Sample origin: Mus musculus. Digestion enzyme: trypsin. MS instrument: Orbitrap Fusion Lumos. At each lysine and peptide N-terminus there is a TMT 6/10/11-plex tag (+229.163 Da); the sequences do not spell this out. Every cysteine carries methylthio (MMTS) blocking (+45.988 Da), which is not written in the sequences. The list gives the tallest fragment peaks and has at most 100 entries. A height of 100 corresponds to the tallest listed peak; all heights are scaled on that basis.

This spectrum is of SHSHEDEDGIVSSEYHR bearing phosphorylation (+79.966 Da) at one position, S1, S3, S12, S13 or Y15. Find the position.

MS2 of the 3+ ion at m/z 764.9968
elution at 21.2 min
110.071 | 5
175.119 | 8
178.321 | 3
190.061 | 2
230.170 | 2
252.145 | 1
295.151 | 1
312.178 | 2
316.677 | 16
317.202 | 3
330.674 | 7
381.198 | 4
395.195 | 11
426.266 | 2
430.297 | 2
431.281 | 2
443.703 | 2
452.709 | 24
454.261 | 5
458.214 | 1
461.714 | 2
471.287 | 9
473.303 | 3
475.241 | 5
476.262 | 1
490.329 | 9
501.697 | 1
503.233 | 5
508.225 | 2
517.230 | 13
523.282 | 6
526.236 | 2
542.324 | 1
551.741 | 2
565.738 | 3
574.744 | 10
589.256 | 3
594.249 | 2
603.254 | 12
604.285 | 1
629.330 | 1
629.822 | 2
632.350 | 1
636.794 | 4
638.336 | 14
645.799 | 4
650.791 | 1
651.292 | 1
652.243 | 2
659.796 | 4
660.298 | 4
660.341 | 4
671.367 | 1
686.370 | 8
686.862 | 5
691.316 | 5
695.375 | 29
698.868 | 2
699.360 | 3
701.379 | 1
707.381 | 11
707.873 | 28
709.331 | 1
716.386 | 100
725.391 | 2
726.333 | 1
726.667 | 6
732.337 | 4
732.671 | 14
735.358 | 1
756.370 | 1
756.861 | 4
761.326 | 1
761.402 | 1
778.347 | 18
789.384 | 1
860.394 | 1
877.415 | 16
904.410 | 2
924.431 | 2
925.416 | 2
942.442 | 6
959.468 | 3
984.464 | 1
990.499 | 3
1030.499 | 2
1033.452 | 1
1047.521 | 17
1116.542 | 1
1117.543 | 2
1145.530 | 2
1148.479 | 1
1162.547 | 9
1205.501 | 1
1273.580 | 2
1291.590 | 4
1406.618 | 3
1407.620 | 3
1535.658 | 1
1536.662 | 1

Result: site S3, SHS[Phospho]HEDEDGIVSSEYHR. For b_1 at 317.202 and b_2 at 454.261, S3 gives a match and placement on S1 gives none. Ion(s) y_6 at 778.347, y_7 at 877.415 and y_9 at 1047.521: match for S3, no match for S12. Take y_6 at 778.347, y_7 at 877.415 and y_9 at 1047.521: this evidence fits S3 and not S13.

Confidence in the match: almost certain
Peak annotations:
- 175.119: y_1
- 312.178: y_2
- 475.241: y_3
- 604.285: y_4
- 691.316: y_5
- 778.347: y_6
- 877.415: y_7
- 990.499: y_8
- 1047.521: y_9
- 1162.547: y_10
- 1291.590: y_11
- 1406.618: y_12
- 1535.658: y_13
- 317.202: b_1
- 454.261: b_2
- 501.697: b_6^2+
- 652.243: b_9^2+
- 295.151: y_2-17
- 458.214: y_3-17
- 761.326: y_6-17
- 860.394: y_7-17
- 1030.499: y_9-17
- 1145.530: y_10-17
- 1273.580: y_11-18
- 523.282: b_3-98
- 603.254: b_3-18
- 660.341: b_4-98
- 330.674: b_4-98^2+
- 789.384: b_5-98
- 395.195: b_5-98^2+
- 904.410: b_6-98
- 452.709: b_6-98^2+
- 1033.452: b_7-98
- 517.230: b_7-98^2+
- 1148.479: b_8-98
- 574.744: b_8-98^2+
- 1205.501: b_9-98
- 659.796: b_10-98^2+
- 709.331: b_11-98^2+
- 426.266: a_2
- 732.337: prec-98^3+
- 110.071: immonium H
- 230.170: intact tag
- 660.298: b_10-98^2+ 13C
- 1407.620: y_12 13C
- 1536.662: y_13 13C